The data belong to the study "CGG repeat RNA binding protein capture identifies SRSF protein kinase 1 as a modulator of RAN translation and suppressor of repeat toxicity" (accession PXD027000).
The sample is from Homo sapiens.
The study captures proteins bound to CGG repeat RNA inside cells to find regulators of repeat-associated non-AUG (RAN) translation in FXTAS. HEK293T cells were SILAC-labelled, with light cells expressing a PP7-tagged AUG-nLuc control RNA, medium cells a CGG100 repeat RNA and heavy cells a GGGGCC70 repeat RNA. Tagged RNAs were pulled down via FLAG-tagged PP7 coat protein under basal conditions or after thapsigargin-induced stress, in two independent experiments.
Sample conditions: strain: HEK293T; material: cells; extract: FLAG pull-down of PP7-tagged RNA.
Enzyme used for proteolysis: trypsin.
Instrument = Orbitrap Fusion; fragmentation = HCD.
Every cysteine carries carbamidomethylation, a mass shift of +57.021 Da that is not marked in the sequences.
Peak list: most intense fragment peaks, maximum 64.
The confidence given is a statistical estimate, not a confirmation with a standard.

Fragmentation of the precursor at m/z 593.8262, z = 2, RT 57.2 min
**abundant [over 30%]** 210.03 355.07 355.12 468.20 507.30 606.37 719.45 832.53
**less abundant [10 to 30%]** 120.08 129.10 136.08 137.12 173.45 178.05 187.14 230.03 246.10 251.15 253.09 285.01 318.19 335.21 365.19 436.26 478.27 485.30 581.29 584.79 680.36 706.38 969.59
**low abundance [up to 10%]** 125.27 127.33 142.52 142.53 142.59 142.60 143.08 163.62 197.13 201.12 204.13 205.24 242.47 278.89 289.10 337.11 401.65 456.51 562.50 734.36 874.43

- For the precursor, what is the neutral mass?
  1185.638 Da, i.e. (m/z − 1.00728) × 2.

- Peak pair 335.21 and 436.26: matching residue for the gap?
  Spacing 101.05 -> threonine (T), residue mass 101.05.

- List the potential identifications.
  GCHLLVATPGR(+6.02)
Match confidence: 99%

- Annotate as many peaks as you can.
  719.45 = y7; 606.37 = y6; 832.53 = y8; 355.12 = b3; 507.30 = y5; 468.20 = b4; 581.29 = b5; 251.15 = HL internal; 485.30 = y9++; 969.59 = y9; 680.36 = b6; 318.19 = y3-NH3; 335.21 = y3; 436.26 = y4; 337.11 = b3-H2O